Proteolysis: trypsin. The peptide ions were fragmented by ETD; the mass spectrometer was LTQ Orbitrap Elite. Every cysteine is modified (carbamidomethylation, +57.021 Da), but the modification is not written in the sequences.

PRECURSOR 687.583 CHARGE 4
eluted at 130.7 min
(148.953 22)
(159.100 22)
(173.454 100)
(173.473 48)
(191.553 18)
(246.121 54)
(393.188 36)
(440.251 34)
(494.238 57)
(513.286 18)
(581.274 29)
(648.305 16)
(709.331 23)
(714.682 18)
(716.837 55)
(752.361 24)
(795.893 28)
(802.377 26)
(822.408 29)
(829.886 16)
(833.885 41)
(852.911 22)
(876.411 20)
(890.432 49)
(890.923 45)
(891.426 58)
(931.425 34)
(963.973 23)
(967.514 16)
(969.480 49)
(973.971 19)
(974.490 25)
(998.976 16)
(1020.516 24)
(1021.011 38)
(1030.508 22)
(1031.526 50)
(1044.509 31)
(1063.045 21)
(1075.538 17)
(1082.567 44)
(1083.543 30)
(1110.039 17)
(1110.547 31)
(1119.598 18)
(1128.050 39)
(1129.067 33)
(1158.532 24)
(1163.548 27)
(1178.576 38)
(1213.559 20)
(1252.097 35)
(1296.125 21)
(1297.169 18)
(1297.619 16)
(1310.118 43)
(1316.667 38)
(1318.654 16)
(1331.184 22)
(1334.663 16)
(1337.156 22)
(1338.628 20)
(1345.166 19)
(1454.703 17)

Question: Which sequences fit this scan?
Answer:
1. IPPDCTTELNHHAYLFLQSTFDK (confidence 99%)

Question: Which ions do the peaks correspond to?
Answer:
246.121 z2
393.188 z3
440.251 c4
494.238 z4
581.274 z5
648.305 c11^2
709.331 z6
716.837 c12^2
752.361 c13^2
795.893 z13^2
802.377 c7
822.408 z7
833.885 c14^2
852.911 z14^2
890.432 c15^2
931.425 c8
963.973 c16^2
969.480 z8
973.971 z16^2
1020.516 c17^2
1021.011 c17^2 M+1
1044.509 c9
1082.567 z9
1128.050 c19^2
1158.532 c10
1178.576 c20^2
1252.097 c21^2
1316.667 z11

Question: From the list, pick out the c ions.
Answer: c4, c7, c8, c9, c10, c11, c12, c13, c14, c15, c16, c17, c19, c20 and c21.

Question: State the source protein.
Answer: Mitochondrial Rho GTPase 1 (Rhot1, Q8BG51), residues 306 to 328.

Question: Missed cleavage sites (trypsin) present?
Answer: None.